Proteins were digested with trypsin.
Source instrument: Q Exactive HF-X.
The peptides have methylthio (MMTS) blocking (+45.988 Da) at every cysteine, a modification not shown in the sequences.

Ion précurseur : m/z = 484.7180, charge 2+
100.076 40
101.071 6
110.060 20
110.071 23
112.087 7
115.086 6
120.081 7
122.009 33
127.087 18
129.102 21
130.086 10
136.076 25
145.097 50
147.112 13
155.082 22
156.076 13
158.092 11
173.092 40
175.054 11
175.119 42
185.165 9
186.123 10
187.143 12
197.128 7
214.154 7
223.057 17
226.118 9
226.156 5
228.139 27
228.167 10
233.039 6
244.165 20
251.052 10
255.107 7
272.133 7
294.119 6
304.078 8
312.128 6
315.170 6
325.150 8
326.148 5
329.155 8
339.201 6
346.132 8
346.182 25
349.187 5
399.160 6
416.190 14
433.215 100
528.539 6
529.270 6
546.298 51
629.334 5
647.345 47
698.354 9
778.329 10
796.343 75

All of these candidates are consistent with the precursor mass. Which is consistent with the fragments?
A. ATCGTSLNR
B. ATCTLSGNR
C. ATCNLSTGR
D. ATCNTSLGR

Candidate B: ATCTLSGNR. Matched ions (b and y): 4 for A, 7 for B, 4 for C and 4 for D.

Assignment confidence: very strong, 99%
What each peak is: {"433.215": "y4+", "796.343": "y7+", "546.298": "y5+", "145.097": "a2+", "647.345": "y6+", "175.119": "y1+", "173.092": "b2+", "346.182": "y3+", "155.082": "b2-H2O+", "223.057": "int TC-CO", "416.190": "y4-NH3+", "158.092": "y1-NH3+", "251.052": "int TC", "778.329": "y7-H2O+", "329.155": "y3-NH3+", "304.078": "b3-H2O+", "112.087": "R-NH3 immonium", "272.133": "y2-NH3+", "233.039": "int TC-H2O", "315.170": "y6-H2O++", "529.270": "y5-NH3+", "629.334": "y6-H2O+"}